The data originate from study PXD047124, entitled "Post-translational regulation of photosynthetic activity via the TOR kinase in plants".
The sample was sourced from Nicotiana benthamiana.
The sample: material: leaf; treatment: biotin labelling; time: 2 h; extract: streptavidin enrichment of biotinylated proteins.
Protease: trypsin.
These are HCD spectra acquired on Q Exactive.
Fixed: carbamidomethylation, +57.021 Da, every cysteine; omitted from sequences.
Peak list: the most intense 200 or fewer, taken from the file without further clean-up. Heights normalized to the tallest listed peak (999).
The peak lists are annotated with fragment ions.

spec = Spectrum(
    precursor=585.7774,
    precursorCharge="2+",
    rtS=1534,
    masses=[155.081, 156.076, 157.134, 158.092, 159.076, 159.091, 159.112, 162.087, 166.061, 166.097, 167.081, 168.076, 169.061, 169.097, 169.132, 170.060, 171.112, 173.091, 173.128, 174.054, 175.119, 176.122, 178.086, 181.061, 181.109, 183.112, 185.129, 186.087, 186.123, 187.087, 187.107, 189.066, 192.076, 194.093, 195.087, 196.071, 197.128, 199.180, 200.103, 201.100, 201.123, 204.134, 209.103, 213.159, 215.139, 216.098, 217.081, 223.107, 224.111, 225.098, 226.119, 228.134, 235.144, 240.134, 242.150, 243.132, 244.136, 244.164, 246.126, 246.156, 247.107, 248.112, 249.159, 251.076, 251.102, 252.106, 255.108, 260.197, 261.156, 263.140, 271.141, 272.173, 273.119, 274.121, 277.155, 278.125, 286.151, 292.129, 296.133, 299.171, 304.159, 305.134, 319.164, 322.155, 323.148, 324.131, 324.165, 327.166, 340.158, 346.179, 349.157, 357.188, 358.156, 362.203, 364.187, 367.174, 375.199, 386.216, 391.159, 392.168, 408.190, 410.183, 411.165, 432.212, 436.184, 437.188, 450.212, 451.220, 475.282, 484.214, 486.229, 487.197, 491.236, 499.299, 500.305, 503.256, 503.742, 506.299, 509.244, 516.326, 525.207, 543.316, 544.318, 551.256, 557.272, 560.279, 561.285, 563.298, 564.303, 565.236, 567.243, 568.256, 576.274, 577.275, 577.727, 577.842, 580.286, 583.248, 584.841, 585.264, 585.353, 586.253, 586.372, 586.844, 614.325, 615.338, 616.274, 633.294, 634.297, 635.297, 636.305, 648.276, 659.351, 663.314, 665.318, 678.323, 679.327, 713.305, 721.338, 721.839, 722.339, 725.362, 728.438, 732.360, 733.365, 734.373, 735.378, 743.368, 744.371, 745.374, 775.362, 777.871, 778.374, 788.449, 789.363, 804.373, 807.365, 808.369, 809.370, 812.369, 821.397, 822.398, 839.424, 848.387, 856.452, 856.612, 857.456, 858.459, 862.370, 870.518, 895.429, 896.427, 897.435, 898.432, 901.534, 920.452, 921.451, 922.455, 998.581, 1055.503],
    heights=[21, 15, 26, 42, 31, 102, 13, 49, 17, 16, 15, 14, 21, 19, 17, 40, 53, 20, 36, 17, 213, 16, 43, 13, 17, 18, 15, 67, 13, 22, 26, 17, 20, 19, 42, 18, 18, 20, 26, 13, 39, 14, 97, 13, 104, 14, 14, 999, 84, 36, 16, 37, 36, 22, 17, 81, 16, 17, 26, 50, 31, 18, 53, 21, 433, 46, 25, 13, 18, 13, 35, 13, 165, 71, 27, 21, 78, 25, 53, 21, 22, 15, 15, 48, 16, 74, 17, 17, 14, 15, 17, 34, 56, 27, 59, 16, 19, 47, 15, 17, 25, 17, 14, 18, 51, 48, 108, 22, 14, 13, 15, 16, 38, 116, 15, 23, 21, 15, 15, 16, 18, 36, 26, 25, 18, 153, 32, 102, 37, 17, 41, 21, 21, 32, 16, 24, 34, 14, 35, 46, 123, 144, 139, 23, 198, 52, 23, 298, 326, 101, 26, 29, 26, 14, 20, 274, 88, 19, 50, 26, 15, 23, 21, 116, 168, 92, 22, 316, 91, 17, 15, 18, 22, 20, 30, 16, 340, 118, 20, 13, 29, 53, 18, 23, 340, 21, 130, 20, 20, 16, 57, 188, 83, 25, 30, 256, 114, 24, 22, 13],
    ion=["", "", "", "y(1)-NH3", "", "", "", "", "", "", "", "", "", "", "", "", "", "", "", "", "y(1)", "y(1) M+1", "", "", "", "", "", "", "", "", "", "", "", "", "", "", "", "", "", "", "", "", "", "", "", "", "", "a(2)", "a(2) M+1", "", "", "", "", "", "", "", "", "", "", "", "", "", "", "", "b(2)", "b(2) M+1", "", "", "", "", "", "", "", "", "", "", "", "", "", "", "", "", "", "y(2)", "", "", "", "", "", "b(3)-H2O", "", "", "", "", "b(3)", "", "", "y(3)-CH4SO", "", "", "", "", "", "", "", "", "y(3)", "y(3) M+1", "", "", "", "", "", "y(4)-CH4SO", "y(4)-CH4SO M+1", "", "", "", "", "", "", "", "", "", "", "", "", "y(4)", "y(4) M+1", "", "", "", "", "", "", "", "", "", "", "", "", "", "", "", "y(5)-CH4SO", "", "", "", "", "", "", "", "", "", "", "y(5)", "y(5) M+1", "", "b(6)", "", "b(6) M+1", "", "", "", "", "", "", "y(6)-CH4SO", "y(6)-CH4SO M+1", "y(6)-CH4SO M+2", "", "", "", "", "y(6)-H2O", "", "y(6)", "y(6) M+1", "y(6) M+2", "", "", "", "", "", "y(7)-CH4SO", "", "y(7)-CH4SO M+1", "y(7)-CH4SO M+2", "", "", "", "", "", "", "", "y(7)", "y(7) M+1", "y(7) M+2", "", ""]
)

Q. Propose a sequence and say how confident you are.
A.
1. SYLEDIQM[+15.9949]R: very high

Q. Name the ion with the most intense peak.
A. The identity of the m/z 223.107 peak is a(2): the first 2 residues (SY), charge 1+, minus CO.

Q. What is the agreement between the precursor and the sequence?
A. The error is +1.3 ppm, given a calculated m/z of 585.7766.

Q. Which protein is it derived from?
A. Vesicle-associated membrane protein 714 isoform X1 (LOC104237012, A0A1U7XR09, Nicotiana sylvestris), residues 78 to 86 (other genes whose proteins hold it: 2).

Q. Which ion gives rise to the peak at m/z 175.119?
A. m/z 175.119 = y(1); the last residue (R), charge 1+.